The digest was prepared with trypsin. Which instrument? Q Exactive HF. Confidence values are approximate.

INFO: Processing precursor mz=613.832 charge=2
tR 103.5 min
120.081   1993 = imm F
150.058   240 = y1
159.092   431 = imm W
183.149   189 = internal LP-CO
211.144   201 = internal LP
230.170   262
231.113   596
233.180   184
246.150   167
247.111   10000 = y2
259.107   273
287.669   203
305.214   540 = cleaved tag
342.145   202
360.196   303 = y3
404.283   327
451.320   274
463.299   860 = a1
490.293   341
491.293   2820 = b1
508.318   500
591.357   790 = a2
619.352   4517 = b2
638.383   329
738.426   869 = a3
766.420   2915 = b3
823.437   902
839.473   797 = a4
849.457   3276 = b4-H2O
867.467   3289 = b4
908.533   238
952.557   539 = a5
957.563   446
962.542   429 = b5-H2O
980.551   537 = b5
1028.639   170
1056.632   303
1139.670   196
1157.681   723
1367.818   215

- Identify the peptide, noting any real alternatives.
  [TMTpro]-WQFTLPM (confidence 0.99)

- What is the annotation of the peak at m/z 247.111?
  At m/z 247.111 the ion is y2, which denotes the last 2 residues (PM), charge 1+.

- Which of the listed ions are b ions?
  b1, b2, b3, b4 and b5.